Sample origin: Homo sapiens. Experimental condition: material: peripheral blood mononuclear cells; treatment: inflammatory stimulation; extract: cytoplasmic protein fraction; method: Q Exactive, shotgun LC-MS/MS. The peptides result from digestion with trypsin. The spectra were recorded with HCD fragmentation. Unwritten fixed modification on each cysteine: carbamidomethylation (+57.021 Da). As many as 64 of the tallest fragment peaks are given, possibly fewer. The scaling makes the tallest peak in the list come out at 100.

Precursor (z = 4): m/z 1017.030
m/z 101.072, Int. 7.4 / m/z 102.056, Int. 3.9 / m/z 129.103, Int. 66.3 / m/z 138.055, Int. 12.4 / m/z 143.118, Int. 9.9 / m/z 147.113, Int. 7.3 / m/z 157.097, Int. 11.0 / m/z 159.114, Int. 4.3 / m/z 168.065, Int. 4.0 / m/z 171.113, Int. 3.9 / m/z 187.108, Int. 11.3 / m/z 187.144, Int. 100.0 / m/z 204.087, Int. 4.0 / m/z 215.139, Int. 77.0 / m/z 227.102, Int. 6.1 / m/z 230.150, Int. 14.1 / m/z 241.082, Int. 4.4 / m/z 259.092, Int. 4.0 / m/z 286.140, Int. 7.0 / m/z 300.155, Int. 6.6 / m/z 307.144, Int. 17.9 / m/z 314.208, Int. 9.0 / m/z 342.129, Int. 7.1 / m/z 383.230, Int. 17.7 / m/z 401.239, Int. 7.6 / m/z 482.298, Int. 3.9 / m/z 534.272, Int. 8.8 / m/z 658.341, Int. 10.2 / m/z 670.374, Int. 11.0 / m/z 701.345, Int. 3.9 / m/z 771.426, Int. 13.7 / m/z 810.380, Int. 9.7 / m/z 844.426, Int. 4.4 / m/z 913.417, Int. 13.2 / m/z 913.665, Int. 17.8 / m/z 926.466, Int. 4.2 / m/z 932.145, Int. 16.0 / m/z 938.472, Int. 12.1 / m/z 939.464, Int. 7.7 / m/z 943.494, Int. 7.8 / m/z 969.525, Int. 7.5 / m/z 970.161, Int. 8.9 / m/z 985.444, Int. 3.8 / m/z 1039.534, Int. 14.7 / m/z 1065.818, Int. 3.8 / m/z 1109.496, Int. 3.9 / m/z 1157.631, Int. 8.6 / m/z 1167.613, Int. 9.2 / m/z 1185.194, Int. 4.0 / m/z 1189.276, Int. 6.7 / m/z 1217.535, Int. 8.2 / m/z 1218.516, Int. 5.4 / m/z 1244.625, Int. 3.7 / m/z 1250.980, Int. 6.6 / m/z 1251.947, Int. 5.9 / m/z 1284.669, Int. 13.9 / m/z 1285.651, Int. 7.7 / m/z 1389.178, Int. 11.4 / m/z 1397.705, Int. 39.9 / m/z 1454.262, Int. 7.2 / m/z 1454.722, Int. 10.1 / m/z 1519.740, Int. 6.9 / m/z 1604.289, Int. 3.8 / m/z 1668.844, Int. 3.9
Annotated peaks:
- y1, 147.11
- y2, 307.14
- y4, 534.27
- y6, 810.38
- y7, 938.47
- y8, 1039.53
- y9, 1167.61
- y15(2+), 969.53
- y20(2+), 1284.67
- y22(2+), 1397.71
- y22(3+), 932.15
- y23(2+), 1454.26
- y31(3+), 1250.98
- b2, 215.14
- b3, 314.21
- b4, 401.24
- b11, 1157.63
- y1-18, 129.10
- y22-17(2+), 1389.18
- b4-18, 383.23
- b5-18, 482.30
- b17-18(2+), 926.47
- a2, 187.14
- int. GL-28, 143.12
- int. VS-28, 159.11
- int. GL, 171.11
- int. VS, 187.11
- int. PE, 227.10
- int. TK, 230.15
- int. EE-18, 241.08
- int. EE, 259.09
- int. EGL, 300.16
- int. PED, 342.13
- immonium Q, 101.07
- immonium E, 102.06
Likeliest peptide: TLVSVTKEGLELPEDEEEKKKQEEKKTKFENLCK isolated at M+1
Estimated probability: 90%
PTMs: only the fixed ones
Chemical formula: C176H295N45O62S
Backbone bonds with an ion: 14 of 33
Source protein: Heat shock protein HSP 90-alpha (HSP90AA1, P07900)
Taxon: Homo sapiens
Measured neutral mass: 4064.091 Da (M+1 peak)